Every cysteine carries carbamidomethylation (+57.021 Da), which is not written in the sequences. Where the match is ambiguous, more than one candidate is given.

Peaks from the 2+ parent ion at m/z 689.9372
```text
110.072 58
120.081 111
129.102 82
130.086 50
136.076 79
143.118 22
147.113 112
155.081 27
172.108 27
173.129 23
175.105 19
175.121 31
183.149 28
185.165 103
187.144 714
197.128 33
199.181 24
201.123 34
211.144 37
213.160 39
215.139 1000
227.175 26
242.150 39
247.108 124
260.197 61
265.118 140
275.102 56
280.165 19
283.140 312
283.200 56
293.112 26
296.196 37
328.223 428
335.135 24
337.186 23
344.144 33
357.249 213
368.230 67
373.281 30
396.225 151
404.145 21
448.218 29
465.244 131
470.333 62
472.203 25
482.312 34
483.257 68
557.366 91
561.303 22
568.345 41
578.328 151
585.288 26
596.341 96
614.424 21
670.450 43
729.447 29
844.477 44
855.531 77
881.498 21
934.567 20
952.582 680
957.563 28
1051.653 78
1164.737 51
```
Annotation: 147.113: y1 | 260.197: y2 | 357.249: y3 | 470.333: y4 | 557.366: y5 | 670.450: y6 | 855.531: y8 | 952.582: y9 | 1051.653: y10 | 1164.737: y11 | 215.139: b2 | 328.223: b3 | 129.102: y1-H2O | 130.086: y1-NH3 | 934.567: y9-H2O | 197.128: b2-H2O | 187.144: a2 | 155.081: internal-PG | 173.129: internal-IS-CO | 183.149: internal-LP-CO | 185.165: internal-IV-CO | 199.181: internal-II-CO | 201.123: internal-IS | 211.144: internal-LP | 213.160: internal-IV | 227.175: internal-II | 242.150: internal-QI | 283.140: internal-PGQ | 396.225: internal-PGQI | 483.257: internal-PGQIS | 596.341: internal-PGQISL
ID: TIIVPGQISLPLK
Reliability: 99%
Elemental formula: C65H115N15O17
Monoisotopic mass: 1377.8595 Da
Precursor error: +0.2 ppm
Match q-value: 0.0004
Observed mass: 1377.860 Da

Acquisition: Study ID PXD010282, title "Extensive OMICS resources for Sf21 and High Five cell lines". The study's record names Spodoptera frugiperda and Trichoplusia ni. Experimental condition: strain: Sf21; material: cells; extract: tryptic peptides, high pH reversed-phase prefractionated; method: MaxQuant Andromeda peak list, HCD FTMS. Digestion enzyme: trypsin. Processing: isotope clusters collapsed and converted to charge 1; other peaks left as measured.